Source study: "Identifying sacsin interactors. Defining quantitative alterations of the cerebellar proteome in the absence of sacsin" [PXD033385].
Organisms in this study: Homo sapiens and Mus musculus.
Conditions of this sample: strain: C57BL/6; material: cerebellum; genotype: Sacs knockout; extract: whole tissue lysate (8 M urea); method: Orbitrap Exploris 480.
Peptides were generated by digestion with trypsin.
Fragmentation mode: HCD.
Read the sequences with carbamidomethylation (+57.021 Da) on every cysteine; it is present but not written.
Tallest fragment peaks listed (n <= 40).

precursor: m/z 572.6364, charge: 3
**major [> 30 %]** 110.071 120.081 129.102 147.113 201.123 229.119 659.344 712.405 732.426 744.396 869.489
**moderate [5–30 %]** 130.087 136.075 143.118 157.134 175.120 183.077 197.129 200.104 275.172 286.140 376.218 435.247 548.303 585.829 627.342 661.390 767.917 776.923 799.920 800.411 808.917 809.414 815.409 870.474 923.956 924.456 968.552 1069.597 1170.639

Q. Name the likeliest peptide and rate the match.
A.
1. VEGLM[+15.9949]TTVHAITATQK (0.99)

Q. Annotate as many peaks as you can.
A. immonium H 110.071 | y1-H2O+ 129.102 | y1-NH3+ 130.087 | y1+ 147.113 | a2+ 201.123 | b2+ 229.119 | y2+ 275.172 | b3+ 286.140 | y3+ 376.218 | y8++ 435.247 | y5+ 548.303 | y11++ 585.829 | y12-CH4SO++ 627.342 | y12++ 659.344 | y6+ 661.390 | y7+ 732.426 | y14++ 744.396 | y15-CH4SO++ 776.923 | y15-H2O++ 799.920 | y15-NH3++ 800.411 | y15++ 808.917 | y15++ M+1 809.414 | y8+ 869.489 | y9+ 968.552 | y10+ 1069.597 | y11+ 1170.639